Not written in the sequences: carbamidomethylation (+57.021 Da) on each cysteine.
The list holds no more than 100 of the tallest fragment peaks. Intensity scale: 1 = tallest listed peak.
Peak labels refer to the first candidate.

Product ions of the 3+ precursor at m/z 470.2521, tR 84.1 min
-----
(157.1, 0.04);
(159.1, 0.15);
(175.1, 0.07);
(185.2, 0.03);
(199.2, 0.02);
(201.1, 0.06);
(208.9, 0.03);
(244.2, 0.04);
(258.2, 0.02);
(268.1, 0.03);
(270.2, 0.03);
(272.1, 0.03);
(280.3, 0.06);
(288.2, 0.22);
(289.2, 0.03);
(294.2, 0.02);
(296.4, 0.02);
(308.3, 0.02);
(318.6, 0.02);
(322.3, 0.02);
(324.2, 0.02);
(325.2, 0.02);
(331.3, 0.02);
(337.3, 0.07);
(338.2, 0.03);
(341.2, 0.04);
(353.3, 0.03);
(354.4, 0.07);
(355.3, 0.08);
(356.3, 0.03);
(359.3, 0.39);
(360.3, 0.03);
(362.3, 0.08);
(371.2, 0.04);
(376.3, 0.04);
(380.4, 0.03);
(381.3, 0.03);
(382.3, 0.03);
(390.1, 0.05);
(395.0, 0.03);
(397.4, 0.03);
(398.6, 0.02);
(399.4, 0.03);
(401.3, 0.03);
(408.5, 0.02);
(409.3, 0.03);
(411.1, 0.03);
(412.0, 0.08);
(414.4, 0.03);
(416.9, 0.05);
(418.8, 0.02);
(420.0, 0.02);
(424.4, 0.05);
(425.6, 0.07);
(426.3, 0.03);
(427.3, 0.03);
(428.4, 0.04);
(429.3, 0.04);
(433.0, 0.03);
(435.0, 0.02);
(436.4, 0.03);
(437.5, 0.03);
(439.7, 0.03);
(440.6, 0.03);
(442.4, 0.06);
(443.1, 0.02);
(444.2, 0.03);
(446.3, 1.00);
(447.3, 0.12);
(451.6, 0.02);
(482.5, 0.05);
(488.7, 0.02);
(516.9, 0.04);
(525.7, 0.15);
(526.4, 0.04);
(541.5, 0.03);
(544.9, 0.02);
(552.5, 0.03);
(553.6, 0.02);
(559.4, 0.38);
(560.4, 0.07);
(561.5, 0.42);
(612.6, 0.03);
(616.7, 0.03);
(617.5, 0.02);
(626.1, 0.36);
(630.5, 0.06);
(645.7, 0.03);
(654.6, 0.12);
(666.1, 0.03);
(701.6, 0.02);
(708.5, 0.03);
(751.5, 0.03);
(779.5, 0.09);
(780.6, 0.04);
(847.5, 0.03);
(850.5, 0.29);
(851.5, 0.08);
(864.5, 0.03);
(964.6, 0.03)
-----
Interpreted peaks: y1 = 175.1, b2 or y2 = 288.2, b4 = 446.3, b4 13C = 447.3, b5 = 559.4, b5 13C = 560.4, y9^2 or b9^2 = 561.5, b7 = 847.5, y6 = 850.5, y6 13C = 851.5
Call: MRSALCKHHLR
Posterior probability: 99%
Alternative assignments: -
Modified residues: only the fixed ones | Error: +0.3 ppm | Organism: Ovis aries | Precursor neutral mass: 1407.734 Da

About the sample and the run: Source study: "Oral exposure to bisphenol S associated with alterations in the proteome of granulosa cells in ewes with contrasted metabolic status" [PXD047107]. The sample was sourced from Ovis aries. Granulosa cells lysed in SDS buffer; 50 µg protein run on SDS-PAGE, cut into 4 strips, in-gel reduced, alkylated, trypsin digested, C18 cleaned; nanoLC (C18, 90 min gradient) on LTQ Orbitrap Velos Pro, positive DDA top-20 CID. The sample: strain: Ile-de-France; material: granulosa cells from preovulatory follicles; fraction: gel band 1. Digestion of the proteins employed trypsin. Mass spectrometer: LTQ Orbitrap Velos. Expect fragment mass errors of up to 0.5 m/z.